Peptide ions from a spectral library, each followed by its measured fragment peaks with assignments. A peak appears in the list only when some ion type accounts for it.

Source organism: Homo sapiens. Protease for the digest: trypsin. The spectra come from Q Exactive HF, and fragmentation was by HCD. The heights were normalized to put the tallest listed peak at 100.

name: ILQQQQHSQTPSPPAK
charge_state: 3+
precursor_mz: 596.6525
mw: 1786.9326
masses: [129.10, 130.09, 147.11, 199.18, 212.10, 227.18, 230.11, 242.15, 257.12, 266.12, 315.20, 394.25, 412.26, 525.27, 644.82, 697.39, 708.36, 708.85, 717.36, 772.39, 772.88, 781.39, 837.93, 912.48, 1049.54]
heights: [49, 26, 39, 100, 17, 31, 13, 12, 16, 22, 18, 10, 97, 10, 12, 16, 25, 33, 9, 25, 63, 16, 24, 26, 16]
label: ["y1-H2O", "y1-NH3", "y1", "a2", "internal-QT-H2O", "b2", "internal-QT", "internal-LQ", "internal-QQ", "internal-QH", "y3", "y4-H2O", "y4", "y10^2+", "y12-NH3^2+", "y7", "y13-H2O^2+", "y13-NH3^2+", "y13^2+", "y14-H2O^2+", "y14-NH3^2+", "y14^2+", "y15^2+", "y9", "y10"]
Chance of being right: 0.99

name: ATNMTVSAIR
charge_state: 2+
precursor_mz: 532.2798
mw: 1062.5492
masses: [145.10, 155.08, 158.09, 173.09, 175.12, 240.13, 258.15, 269.12, 287.14, 359.24, 446.27, 545.34, 646.39, 777.43, 874.45, 891.47]
heights: [22, 15, 11, 19, 71, 16, 26, 21, 22, 8, 44, 56, 100, 38, 9, 41]
label: ["a2", "b2-H2O", "y1-NH3", "b2", "y1", "internal-VSA-H2O", "internal-VSA", "b3-H2O", "b3", "y3", "y4", "y5", "y6", "y7", "y8-NH3", "y8"]
Chance of being right: 0.90